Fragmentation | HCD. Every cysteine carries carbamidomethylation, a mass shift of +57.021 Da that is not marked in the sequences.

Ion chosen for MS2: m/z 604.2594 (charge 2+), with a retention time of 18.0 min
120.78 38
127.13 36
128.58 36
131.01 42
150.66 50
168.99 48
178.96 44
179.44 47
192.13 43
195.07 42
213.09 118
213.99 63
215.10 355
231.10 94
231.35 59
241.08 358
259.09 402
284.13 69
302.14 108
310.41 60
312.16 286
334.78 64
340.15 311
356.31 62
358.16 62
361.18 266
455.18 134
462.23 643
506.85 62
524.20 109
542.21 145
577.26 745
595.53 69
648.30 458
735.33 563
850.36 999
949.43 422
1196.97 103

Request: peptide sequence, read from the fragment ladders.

The precursor at m/z 604.2594 with charge 2+ has a neutral mass of 1206.504 Da.

y ladder, starting at 19.018 for water plus a proton, read from the C-terminus:
y? 361.18: +342.16 = possibly R + W
y? 462.23: +101.05 = T
y? 577.26: +115.03 = D
y? 648.30: +71.04 = A
y? 735.33: +87.03 = S
y? 850.36: +115.03 = D
y? 949.43: +99.07 = V
What remains between the final y ion and the whole peptide (MH+)? 258.08 = perhaps E + E

Starting from a proton (1.007), the b series reads from the N-terminus:
b2 259.09: +258.08 = perhaps E + E
b3 358.16: +99.07 = V

Putting the steps together: {258.08}VDSADT{342.16}. This is not a full sequence.

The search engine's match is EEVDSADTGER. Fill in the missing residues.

258.08 Da is EE, whose residues add up to 258.085.
342.16 Da is GER, whose residues add up to 342.165.
Peptide mass: 1206.500 Da (calculated).

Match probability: 99%
Annotation: 215.10 is int(VD), 231.10 is a2, 241.08 is b2-H2O, 259.09 is b2, 284.13 is int(VDS-H2O), 302.14 is int(VDS), 340.15 is b3-H2O, 358.16 is b3, 361.18 is y3, 455.18 is b4-H2O, 462.23 is y4, 577.26 is y5, 648.30 is y6, 735.33 is y7, 850.36 is y8, 949.43 is y9